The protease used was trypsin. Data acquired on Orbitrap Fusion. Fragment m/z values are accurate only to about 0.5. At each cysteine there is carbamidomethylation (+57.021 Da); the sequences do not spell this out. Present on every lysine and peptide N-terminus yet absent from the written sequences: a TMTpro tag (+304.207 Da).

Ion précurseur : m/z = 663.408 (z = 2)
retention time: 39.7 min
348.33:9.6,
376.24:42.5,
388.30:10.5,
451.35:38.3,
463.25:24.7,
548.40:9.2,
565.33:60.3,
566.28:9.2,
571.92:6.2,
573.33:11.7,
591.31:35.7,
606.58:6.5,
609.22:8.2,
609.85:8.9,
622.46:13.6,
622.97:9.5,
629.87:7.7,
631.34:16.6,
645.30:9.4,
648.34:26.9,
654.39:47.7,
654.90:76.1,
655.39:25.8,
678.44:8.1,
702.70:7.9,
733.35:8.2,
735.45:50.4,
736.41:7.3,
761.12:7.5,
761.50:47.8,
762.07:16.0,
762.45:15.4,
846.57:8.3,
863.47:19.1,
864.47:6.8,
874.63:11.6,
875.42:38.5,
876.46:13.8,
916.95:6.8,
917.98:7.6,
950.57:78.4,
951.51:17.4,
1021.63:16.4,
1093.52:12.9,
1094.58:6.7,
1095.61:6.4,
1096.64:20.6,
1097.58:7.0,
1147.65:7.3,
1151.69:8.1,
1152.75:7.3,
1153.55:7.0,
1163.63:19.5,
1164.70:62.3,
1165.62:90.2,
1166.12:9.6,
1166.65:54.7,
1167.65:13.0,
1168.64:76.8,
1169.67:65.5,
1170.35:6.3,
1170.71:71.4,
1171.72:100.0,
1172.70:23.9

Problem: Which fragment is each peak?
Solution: y1 451.35; y2 565.33; y3 678.44; y4 735.45; y5 863.47; y6 950.57; b1 376.24; b2 463.25; b3 591.31; b4 648.34; b5 761.50; b6 875.42; y2-NH3 548.40; b3-H2O 573.33; b4-NH3 631.34; a1 348.33; parent-H2O++ 654.39; y2 iso1 566.28; y4 iso1 736.41; y5 iso1 864.47; b6 iso1 876.46; y6 iso1 951.51

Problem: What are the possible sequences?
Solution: ASQGINK
Conf.: 99%

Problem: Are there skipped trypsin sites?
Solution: No.

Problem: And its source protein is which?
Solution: Ig-like domain-containing protein (A0A5F7ZD63), residues 34 to 40; the same sequence is also encoded elsewhere (other genes: 2).

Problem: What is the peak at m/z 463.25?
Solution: m/z 463.25 is due to b2, that is, the first 2 residues (AS), charge 1+.

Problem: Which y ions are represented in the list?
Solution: y1, y2, y3, y4, y5 and y6.